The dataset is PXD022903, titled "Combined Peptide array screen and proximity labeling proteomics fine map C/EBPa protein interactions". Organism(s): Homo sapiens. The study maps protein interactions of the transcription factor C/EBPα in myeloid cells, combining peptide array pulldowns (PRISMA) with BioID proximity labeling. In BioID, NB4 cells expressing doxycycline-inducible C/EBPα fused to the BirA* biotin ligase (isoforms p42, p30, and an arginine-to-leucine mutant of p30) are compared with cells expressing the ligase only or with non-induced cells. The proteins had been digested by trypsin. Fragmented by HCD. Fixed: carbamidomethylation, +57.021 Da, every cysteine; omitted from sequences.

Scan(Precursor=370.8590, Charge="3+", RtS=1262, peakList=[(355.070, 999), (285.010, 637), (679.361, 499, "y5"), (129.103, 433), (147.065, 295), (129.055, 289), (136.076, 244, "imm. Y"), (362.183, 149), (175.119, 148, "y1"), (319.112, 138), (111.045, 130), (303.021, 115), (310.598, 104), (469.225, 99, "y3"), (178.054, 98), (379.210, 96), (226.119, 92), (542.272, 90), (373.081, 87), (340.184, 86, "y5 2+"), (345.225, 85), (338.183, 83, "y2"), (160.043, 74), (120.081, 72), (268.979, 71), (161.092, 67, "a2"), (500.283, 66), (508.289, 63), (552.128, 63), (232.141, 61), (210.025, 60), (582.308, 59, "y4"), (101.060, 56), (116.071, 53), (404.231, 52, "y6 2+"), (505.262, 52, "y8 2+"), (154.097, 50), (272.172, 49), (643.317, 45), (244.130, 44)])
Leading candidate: TSDKPLMYR
Conf.: 99%
Elemental formula: C48H79N13O15S
Precursor mass error: +1.1 ppm
Bonds covered: 7 of 8
From protein: Ubinuclein-2 (UBN2, Q6ZU65)
Protein positions: 973-981
Precursor neutral mass: 1109.555 Da
Residues whose order the peaks leave open: S2-D3